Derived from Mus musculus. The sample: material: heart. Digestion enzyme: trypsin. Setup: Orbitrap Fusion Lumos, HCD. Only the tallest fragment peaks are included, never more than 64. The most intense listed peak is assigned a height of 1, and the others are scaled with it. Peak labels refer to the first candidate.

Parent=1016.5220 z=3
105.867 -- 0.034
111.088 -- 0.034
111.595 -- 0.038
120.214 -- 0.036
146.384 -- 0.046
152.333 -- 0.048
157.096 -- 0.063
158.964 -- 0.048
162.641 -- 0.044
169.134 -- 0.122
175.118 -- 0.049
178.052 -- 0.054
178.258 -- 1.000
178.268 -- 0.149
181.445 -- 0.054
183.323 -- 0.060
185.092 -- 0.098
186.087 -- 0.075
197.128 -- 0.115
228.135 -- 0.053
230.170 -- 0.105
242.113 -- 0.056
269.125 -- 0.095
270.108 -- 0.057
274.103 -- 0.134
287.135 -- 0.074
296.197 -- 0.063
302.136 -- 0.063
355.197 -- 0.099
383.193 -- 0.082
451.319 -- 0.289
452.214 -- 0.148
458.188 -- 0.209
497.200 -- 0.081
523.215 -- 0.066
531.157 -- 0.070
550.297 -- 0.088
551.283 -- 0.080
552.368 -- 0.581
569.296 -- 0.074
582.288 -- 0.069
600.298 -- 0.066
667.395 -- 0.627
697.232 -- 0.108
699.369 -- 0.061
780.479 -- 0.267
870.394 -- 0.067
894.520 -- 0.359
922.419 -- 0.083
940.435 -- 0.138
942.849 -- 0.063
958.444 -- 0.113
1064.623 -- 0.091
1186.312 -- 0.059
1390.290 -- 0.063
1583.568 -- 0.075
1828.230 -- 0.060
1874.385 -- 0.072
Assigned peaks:
y1+: 451.319
y2+: 552.368
y3+: 667.395
y4+: 780.479
y5+: 894.520
y7+: 1064.623
b2+: 186.087
b3+: 287.135
b10+: 958.444
b3-H2O+: 269.125
b3-NH3+: 270.108
b4-NH3+: 383.193
b6-NH3+: 569.296
b10-H2O+: 940.435
internal VG: 157.096
internal PV-CO: 169.134
internal SP: 185.092
internal PV: 197.128
internal LN: 228.135
internal PSG: 242.113
internal GES: 274.103
internal PVV: 296.197
internal SVD: 302.136
internal PSGTD: 458.188
Best hit: QGTLSVDGEAPVVGESPSGTDGLNLDTK[TMTpro] - 90%
Calculated monoisotopic mass: 3046.5267 Da
Matched intensity: 54%
From protein: Agrin (Agrn, A2ASQ1)
Residues whose order the peaks leave open: Q1-G2, L4-A10, P11-D21, G22-L23